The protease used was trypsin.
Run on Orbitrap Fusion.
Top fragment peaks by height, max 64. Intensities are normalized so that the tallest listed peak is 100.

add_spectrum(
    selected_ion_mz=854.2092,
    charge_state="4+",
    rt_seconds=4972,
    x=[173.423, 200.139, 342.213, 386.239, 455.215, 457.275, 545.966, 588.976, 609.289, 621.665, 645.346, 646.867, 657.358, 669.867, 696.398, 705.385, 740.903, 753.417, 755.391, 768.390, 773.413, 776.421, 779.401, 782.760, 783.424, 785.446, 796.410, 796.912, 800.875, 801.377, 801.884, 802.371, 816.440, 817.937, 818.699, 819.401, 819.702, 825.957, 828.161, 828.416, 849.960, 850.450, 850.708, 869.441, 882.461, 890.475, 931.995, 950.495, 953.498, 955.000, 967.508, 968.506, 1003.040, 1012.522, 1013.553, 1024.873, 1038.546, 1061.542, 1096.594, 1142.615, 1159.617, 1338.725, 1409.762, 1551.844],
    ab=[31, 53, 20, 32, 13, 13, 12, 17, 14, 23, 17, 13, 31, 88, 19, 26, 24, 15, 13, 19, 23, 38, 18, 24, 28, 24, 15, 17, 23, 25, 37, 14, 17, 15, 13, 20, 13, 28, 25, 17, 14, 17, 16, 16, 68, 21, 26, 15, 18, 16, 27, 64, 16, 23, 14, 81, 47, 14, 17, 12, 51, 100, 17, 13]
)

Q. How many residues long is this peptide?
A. Residues: 34.

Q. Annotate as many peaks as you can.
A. 200.139 -> y2-H2O+, 342.213 -> b4+, 386.239 -> y4+, 455.215 -> internal-PVEE, 457.275 -> y5+, 621.665 -> b18+++, 645.346 -> b19+++, 646.867 -> b13++, 657.358 -> y7+, 669.867 -> y13++, 696.398 -> b14++, 705.385 -> y14++, 740.903 -> y15++, 753.417 -> b15++, 768.390 -> b8+, 773.413 -> y23+++, 776.421 -> y16++, 785.446 -> y8+, 817.937 -> b16++, 825.957 -> y17++, 849.960 -> prec-NH3++++, 869.441 -> b9+, 882.461 -> b17++, 890.475 -> y18++, 931.995 -> b18++, 950.495 -> b10-H2O+, 955.000 -> y19++, 967.508 -> b19++, 968.506 -> b10+, 1003.040 -> b20++, 1013.553 -> y10+, 1024.873 -> y30+++, 1038.546 -> b21++, 1061.542 -> y21++, 1096.594 -> b11+, 1142.615 -> y11+, 1159.617 -> y23++, 1338.725 -> y13+, 1409.762 -> y14+, 1551.844 -> y16+

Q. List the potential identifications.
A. AAAKPAEETVKPVVNEEVAAAPVEEVKAEAPAAK, 99%

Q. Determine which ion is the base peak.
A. The signal at m/z 1338.725 is annotated y13+: the last 13 residues (PVEEVKAEAPAAK), charge 1+.